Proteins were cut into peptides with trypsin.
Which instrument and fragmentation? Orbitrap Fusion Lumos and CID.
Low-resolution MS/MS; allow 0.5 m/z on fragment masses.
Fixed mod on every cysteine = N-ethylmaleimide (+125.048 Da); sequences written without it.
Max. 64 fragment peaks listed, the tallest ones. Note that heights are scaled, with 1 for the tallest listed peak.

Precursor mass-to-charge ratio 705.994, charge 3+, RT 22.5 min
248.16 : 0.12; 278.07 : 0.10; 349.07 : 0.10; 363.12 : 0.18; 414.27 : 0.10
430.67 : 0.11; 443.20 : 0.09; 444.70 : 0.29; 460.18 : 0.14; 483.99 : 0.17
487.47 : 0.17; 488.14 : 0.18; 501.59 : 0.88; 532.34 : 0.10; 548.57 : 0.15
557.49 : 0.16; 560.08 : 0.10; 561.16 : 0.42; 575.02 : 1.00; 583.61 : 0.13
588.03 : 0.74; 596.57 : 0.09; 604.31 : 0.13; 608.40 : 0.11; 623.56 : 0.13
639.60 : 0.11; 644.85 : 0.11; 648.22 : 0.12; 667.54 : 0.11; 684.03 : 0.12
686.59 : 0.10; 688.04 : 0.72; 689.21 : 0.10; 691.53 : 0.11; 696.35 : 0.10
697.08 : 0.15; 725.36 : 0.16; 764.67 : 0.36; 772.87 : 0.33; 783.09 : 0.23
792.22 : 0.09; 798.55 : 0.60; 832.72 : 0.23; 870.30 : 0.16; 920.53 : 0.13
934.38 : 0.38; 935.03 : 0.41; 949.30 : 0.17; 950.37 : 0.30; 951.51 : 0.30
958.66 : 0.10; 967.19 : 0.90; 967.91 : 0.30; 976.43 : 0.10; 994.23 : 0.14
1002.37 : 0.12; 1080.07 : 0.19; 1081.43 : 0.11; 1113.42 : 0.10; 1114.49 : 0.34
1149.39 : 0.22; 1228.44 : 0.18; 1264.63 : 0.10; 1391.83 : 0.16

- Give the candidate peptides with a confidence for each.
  {"RYMHHYNFPSYSVGETK": "99%"}

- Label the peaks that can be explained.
  248.16 y(2); 967.19 y(9); 483.99 y(9)++; 1114.49 y(10); 1228.44 y(11); 696.35 y(12)++; 764.67 y(13)++; 588.03 b(4); 725.36 b(5); 363.12 b(5)++; 444.70 b(6)++; 1002.37 b(7); 501.59 b(7)++; 1149.39 b(8); 575.02 b(8)++; 667.54 b(10)++; 792.22 b(12)++; 935.03 b(15)++; 976.43 b(16)-H2O++; 623.56 b(9)++ or b(15)+++; 783.09 y(7) or b(12)-H2O++

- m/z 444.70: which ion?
  m/z 444.70 is labelled b(6)++, which refers to the first 6 residues (RYMHHY), charge 2+.

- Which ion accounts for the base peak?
  The ion observed at m/z 575.02 is b(8)++. It represents the first 8 residues (RYMHHYNF), charge 2+.

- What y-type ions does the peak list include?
  y2, y9, y10, y11, y12 and y13.

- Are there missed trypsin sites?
  Yes, 1; the enzyme did not cut after R1.